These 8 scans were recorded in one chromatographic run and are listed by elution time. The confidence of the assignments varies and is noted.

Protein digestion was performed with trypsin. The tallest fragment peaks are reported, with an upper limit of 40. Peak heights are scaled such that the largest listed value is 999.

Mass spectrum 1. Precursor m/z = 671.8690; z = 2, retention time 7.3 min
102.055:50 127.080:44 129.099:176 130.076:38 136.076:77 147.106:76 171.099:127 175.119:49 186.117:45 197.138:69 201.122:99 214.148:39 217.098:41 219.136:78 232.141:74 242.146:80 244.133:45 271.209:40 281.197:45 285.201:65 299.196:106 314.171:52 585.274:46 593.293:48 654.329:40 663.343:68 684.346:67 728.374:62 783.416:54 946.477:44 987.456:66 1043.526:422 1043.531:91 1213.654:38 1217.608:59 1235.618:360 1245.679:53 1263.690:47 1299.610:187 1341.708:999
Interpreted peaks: 1043.526 y9, 136.076 immonium Y, 232.141 y2, 684.346 y6, 783.416 y7, 175.119 y1, 585.274 y5, 281.197 b3-H2O, 946.477 y8, 271.209 a3, 1213.654 y11
Top candidate: KGIPYVVTHDGR isolated at M+1, confident, 99%
Modifications: none
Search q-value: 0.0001
Stretches of unproven order: G2-I3, T8-D10

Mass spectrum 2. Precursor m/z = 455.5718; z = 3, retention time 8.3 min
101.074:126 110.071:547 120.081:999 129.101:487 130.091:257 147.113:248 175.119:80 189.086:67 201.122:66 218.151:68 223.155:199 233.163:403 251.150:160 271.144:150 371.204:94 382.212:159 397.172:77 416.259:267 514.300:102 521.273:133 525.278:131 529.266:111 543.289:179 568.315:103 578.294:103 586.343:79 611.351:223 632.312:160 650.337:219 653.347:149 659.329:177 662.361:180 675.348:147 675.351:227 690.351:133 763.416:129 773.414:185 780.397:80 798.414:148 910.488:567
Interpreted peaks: 120.081 b2-NH3 2+, 129.101 y1-H2O, 147.113 y1, 611.351 y6-CH4SO, 662.361 a6, 543.289 b5, 675.348 y6, 690.351 b6, 521.273 y4, 525.278 b5-H2O, 578.294 y5, 514.300 y5-CH4SO, 371.204 b3
Top candidate: VRN(deam)ATFPGVQM(ox)K, probable, 95%
Modifications: deamidation on N3 and oxidation on M11
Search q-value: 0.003
Stretches of unproven order: V1-N3, A4-T5, V9-M11

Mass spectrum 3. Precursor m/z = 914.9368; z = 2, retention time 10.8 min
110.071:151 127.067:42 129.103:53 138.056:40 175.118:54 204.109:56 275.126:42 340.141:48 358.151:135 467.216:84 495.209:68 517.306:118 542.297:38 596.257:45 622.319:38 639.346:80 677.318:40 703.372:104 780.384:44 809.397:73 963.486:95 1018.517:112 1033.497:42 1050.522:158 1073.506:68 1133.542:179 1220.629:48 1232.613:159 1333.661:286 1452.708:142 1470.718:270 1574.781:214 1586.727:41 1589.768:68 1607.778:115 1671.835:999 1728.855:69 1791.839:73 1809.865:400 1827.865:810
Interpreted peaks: 1827.865 prec, 1333.661 y12, 1470.718 y13, 1133.542 y10, 1232.613 y11, 110.071 immonium H, 1452.708 y13-H2O, 358.151 b3, 517.306 y4, 1607.778 y14, 1018.517 y9, 703.372 y6, 467.216 a4, 1589.768 y14-H2O, 495.209 b4, 175.118 y1, 340.141 b3-H2O, 596.257 b5, 677.318 b6-H2O
Top candidate: YGHHTVDLSDADTLQR isolated at M+1, confident, 99%
Modifications: none
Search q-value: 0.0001
Stretches of unproven order: Y1-G2, L8-D10, A11-D12, T13-Q15

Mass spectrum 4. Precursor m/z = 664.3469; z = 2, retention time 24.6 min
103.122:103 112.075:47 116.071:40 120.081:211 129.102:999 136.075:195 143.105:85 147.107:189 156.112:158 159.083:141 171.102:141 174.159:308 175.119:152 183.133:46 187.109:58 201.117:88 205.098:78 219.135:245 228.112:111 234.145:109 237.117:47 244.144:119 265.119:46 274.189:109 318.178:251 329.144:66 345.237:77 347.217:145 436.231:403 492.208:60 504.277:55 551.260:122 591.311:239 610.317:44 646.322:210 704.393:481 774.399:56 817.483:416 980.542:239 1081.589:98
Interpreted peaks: 704.393 y6, 817.483 y7, 980.542 y8, 591.311 y5, 136.075 immonium Y, 175.119 y1, 274.189 y2, 1081.589 y9, 329.144 b4-H2O, 492.208 b5-H2O, 504.277 y4
Top candidate: TGSTYILSTEVR isolated at M+1, confident, 99%
Modifications: none
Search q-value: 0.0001
Stretches of unproven order: T1-S3, T9-E10

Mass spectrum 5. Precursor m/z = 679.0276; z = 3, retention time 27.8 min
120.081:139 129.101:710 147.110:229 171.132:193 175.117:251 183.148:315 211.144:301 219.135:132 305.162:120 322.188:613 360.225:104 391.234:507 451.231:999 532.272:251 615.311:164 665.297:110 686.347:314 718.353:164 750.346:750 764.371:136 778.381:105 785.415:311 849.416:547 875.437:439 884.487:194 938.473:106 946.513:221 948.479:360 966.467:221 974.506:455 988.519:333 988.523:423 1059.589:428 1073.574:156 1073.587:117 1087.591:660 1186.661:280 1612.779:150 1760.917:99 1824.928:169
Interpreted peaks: 750.346 y7, 129.101 y1-H2O, 1087.591 b12, 849.416 y8, 1059.589 a12, 948.479 y9, 988.519 b11, 183.148 a2, 686.347 y7-CH4SO, 785.415 y8-CH4SO, 211.144 b2, 1186.661 b13, 532.272 y5, 147.110 y1, 884.487 y9-CH4SO, 1824.928 y19, 615.311 y6-CH4SO, 1612.779 y17, 778.381 y16 2+, 360.225 y3
Top candidate: LPLVGGHEGAGVVVAM(ox)GDNVK, probable, 90%
Modifications: oxidation on M16
Stretches of unproven order: L1-P2, L3-V4, G6-G11, A15-M16, G17-D18, N19-V20

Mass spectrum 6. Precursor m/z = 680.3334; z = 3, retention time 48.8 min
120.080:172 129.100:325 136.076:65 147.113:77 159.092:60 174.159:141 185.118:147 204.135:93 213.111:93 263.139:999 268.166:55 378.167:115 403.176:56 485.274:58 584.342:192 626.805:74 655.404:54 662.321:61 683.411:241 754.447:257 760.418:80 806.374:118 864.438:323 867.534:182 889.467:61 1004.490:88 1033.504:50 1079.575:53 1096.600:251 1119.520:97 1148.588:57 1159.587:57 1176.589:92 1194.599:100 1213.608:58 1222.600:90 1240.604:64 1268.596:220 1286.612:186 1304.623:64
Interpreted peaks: 120.080 immonium F, 806.374 b6, 1119.520 y10, 204.135 y2, 1004.490 y9, 760.418 y7, 147.113 y1, 889.467 y8, 159.092 immonium W
Top candidate: SKEWFQLDDEDTNLLGK isolated at M+1, probable, 90%
Modifications: none
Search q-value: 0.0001
Stretches of unproven order: S1-Q6, D11-L15

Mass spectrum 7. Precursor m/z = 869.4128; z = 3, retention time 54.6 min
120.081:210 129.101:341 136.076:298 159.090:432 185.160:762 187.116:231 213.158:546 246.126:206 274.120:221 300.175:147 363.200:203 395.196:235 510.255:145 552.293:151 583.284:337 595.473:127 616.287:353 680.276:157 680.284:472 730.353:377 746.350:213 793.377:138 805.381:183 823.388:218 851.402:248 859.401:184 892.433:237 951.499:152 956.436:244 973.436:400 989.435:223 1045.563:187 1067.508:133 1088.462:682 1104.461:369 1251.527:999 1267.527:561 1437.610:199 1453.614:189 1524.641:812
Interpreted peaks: 680.284 y6, 136.076 immonium Y, 956.436 y8, 793.377 y7, 1067.508 b10
Top candidate: TLGYLM(ox)DGTVLNQDIYIPM(diox)GGMR, unlikely, 20%; or TLGYLM(ox)DGTVLNQDIYIPMGGM(diox)R, unlikely, 15%
Same sequence; the site is what is uncertain.

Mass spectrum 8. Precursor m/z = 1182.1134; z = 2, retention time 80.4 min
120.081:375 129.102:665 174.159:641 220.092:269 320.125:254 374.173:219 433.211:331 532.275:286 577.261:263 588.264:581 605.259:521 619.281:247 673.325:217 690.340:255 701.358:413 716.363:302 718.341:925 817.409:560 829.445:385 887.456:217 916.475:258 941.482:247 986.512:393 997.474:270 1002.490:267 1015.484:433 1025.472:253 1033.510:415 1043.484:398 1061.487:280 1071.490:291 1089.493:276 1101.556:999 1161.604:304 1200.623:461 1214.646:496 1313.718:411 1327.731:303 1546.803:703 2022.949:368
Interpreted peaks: 718.341 b7, 1546.803 y15, 588.264 int(PEFVD), 817.409 b8, 605.259 b6, 1033.510 y9, 120.081 immonium F, 433.211 int(DGFL), 1161.604 y10, 1071.490 b12-H2O, 220.092 y2, 1002.490 b11, 577.261 a6, 690.340 a7, 320.125 int(DGF), 374.173 int(PEF)
Top candidate: ADVDGFLVGGASLKPEFVDIINS, probable, 90%
Modifications: none
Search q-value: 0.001
Specificity: one end was not made by the enzyme
Stretches of unproven order: A1-F6, G9-A11, S12-L13, P15-I21, N22-S23